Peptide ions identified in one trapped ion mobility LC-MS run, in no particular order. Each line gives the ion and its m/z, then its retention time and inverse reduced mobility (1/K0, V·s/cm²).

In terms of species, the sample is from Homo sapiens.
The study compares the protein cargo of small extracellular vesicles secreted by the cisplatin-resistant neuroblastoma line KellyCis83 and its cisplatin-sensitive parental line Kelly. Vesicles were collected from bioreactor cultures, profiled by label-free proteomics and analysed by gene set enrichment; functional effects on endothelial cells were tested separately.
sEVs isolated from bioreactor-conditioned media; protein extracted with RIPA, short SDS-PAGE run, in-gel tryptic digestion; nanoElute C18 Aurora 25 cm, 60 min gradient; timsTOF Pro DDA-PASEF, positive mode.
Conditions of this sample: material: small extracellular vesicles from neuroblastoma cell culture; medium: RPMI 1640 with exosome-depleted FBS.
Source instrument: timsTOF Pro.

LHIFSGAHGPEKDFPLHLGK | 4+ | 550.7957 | 29.4 min | 0.823
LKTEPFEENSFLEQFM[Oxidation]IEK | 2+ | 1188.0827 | 45.6 min | 1.247
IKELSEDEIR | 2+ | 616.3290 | 17.0 min | 0.935
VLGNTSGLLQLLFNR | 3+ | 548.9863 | 57.8 min | 0.826
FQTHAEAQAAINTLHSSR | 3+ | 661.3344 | 20.0 min | 0.954
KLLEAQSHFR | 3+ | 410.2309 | 12.4 min | 0.742
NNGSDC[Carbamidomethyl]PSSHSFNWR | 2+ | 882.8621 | 19.3 min | 1.048
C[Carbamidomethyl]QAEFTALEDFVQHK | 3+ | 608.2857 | 40.2 min | 0.861
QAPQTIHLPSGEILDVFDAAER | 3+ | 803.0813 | 48.7 min | 0.959
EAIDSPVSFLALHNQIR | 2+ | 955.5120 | 41.7 min | 1.144
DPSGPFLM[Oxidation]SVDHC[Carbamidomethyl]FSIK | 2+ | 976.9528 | 40.0 min | 1.204
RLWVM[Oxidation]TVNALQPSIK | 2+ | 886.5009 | 34.6 min | 1.151
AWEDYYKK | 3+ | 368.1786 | 17.4 min | 0.701
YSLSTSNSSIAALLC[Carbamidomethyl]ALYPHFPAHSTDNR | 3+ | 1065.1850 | 54.9 min | 1.110
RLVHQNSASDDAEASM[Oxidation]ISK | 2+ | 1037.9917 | 10.6 min | 1.141
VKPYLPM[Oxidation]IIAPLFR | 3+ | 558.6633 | 49.1 min | 0.781
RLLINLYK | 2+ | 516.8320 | 27.2 min | 0.853
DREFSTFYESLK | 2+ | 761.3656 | 33.4 min | 1.008
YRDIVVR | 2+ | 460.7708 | 12.6 min | 0.810
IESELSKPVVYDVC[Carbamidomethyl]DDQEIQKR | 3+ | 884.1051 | 26.8 min | 0.991
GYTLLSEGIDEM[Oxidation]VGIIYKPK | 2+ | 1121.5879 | 43.0 min | 1.323
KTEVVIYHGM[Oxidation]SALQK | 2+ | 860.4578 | 15.6 min | 1.148
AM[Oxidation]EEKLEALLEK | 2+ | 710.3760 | 27.8 min | 1.046
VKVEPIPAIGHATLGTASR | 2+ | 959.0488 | 27.0 min | 1.166
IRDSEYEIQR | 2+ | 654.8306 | 13.1 min | 0.941
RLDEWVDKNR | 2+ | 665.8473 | 14.7 min | 0.956
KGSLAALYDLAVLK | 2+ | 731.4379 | 43.0 min | 1.026
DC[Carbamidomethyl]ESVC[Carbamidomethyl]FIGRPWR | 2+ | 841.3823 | 33.0 min | 1.063
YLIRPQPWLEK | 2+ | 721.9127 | 31.1 min | 1.008
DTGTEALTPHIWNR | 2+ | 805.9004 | 30.4 min | 1.062
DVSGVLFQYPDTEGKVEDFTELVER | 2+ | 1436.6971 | 51.4 min | 1.351
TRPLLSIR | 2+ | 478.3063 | 19.1 min | 0.846
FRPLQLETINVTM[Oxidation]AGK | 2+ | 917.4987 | 34.3 min | 1.132
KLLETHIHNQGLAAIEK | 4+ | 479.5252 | 20.3 min | 0.845
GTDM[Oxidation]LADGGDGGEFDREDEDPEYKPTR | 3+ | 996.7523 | 22.1 min | 0.991
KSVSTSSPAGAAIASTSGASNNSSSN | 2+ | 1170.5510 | 17.9 min | 1.187
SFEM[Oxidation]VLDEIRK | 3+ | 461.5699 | 34.7 min | 0.750
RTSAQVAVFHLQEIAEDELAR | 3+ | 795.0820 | 41.7 min | 0.953
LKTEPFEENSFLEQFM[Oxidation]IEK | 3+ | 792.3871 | 45.7 min | 0.902
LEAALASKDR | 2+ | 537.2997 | 24.7 min | 0.856
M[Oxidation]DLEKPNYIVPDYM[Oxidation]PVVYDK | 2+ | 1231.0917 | 35.9 min | 1.250